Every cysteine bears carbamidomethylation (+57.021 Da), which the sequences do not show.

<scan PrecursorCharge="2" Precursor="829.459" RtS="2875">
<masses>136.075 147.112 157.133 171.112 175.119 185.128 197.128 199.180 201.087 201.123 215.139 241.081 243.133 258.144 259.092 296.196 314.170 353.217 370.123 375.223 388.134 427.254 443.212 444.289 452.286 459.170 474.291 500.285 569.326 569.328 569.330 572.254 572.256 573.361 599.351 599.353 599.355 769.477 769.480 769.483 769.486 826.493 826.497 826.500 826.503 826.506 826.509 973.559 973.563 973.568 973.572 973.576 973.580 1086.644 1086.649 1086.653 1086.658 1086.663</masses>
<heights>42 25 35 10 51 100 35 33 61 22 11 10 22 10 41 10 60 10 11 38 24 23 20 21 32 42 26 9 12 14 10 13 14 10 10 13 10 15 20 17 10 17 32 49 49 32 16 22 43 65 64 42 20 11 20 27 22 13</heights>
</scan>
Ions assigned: 201.087 b2, 314.170 b3, 474.291 y4, 147.112 y1, 973.559 y8, 443.212 b4, 1086.644 y9
Peptide call: EAIEGAIKELEDVLK as its M+1 isotope
Certainty: 90%
Close rivals: LTNENLDLKELVEK (confidence 5%)
More than one peptide fits the precursor and some of the fragments.
Mods: none
Elemental formula: C73H125N17O26
Explained intensity: 15%
Residues the ladder does not order: E1-A2, G5-A6, K8-E11, D12-L14

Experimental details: The digesting enzyme was trypsin. The spectra were recorded on Q Exactive HF.